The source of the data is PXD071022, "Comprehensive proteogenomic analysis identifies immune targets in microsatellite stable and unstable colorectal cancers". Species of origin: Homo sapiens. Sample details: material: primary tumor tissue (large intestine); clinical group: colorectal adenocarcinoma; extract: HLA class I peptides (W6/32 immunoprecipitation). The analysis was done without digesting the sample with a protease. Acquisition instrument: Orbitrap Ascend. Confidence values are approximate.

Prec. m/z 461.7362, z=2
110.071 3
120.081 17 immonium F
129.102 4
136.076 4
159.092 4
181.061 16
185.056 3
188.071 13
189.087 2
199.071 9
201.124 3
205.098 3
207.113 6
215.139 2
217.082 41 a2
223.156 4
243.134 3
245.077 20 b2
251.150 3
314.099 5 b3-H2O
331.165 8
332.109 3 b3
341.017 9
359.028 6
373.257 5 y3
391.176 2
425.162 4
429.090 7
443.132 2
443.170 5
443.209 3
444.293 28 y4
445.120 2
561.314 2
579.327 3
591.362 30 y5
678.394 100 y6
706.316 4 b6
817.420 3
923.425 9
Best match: DESFARVV, 99%
Modified residues: none; Molecular formula: C40H63N11O14; Theoretical neutral mass: 921.4556 Da; Error: +2.4 ppm; Bond coverage: 5 of 7; From protein: Inactive tyrosine-protein kinase 7 (PTK7, Q13308); Protein positions: 221-228; Residues whose order the peaks leave open: D1-E2